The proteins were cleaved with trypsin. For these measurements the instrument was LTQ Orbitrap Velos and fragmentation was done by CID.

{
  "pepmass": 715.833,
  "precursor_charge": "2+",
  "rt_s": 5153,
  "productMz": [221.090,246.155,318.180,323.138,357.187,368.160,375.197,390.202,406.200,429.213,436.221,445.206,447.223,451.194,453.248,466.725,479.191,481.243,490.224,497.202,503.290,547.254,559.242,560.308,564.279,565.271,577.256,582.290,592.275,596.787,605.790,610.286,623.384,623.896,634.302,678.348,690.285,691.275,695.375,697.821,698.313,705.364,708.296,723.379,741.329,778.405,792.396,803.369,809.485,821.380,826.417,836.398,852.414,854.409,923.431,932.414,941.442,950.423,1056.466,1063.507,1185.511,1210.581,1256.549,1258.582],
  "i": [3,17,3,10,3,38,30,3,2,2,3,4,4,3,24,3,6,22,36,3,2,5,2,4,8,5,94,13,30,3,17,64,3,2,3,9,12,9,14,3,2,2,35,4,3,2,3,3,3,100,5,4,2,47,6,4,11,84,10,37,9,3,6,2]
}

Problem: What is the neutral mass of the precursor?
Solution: A neutral mass of 1429.651 Da follows from (m/z − 1.00728) × 2.

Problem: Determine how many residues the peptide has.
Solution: Length: 12 residues.

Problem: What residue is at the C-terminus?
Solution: Arginine, symbol R.

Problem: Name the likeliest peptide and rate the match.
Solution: YGFLEIMSDEAR, confident

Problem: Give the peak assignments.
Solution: y2 = 246.16 | y3 = 375.20 | y4 = 490.22 | y5 = 577.26 | y6 = 708.30 | y7 = 821.38 | y8 = 950.42 | y9 = 1063.51 | y10 = 1210.58 | y10^2 = 605.79 | y11^2 = 634.30 | b2 = 221.09 | b3 = 368.16 | b4 = 481.24 | b5 = 610.29 | b7 = 854.41 | b8 = 941.44 | b9 = 1056.47 | b10 = 1185.51 | b11 = 1256.55 | y3-H2O = 357.19 | y5-H2O = 559.24 | y6-H2O = 690.29 | y6-NH3 = 691.28 | y7-H2O = 803.37 | y8-H2O = 932.41 | y10-H2O^2 = 596.79 | b5-H2O = 592.28 | b6-H2O = 705.36 | b7-H2O = 836.40 | b8-H2O = 923.43 | a4 = 453.25 | a5 = 582.29 | a7 = 826.42 | internal-GFL = 318.18 | internal-FLE = 390.20 | internal-GFLE = 447.22

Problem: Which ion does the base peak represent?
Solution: m/z: 821.380 | Ion: y7 | Description: the last 7 residues (IMSDEAR), charge 1+

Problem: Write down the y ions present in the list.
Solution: y2, y3, y4, y5, y6, y7, y8, y9, y10 and y11.

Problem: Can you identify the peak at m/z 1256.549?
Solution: m/z 1256.549 is assigned as b11, that is, the first 11 residues (YGFLEIMSDEA), charge 1+.